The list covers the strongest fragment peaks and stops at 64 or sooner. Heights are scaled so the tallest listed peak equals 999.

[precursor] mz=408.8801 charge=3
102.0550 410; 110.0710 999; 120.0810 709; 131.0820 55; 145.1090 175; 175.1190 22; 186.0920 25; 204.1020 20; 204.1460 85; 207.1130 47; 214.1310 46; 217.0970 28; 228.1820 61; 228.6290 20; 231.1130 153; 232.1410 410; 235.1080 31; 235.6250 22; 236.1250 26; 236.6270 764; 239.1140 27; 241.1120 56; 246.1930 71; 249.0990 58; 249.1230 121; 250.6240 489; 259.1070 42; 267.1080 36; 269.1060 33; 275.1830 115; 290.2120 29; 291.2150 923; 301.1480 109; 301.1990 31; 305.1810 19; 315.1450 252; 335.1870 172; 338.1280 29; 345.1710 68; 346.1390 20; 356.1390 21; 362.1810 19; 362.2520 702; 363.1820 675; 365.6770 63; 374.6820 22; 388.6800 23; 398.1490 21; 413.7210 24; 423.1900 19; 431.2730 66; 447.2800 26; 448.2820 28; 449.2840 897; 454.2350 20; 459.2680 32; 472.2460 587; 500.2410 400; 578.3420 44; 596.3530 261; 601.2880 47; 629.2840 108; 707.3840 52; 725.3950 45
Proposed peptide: (+144.10)-SMHEFSAK(+144.10), 99%
PTMs: an iTRAQ 4-plex tag on the N-terminus and an iTRAQ 4-plex tag on K8
Calculated monoisotopic mass: 1223.6212 Da
Error: -2.2 ppm
Matched intensity: 81%
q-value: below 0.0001
Order not fixed by the main ion series: none
Labelled peaks: y1 = 291.2150; y2 = 362.2520; y3 = 449.2840; y4 = 596.3530; y5 = 725.3950; b1 = 232.1410; b2 = 363.1820; b3 = 500.2410; b3++ = 250.6240; b4 = 629.2840; b4++ = 315.1450; b5++ = 388.6800; y3-H2O = 431.2730; y4-H2O = 578.3420; y5-H2O = 707.3840; b2-H2O = 345.1710; b6-H2O++ = 423.1900; a1 = 204.1460; a2 = 335.1870; a3 = 472.2460; a4 = 601.2880; internal-FS-CO = 207.1130; internal-FS-H2O = 217.0970; internal-FS = 235.1080; internal-HE-CO = 239.1140; internal-MH-CO = 241.1120; internal-HE-H2O = 249.0990; internal-HE = 267.1080; internal-MH = 269.1060; internal-MHE = 398.1490; immonium E = 102.0550; immonium H = 110.0710; immonium F = 120.0810; whole tag = 145.1090

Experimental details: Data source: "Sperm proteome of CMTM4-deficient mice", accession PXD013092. This one is from Mus musculus. Experimental condition: material: sperm; itraq mix: Cmtm4 knockout and wild type. enzyme=trypsin. Instrument = Q Exactive.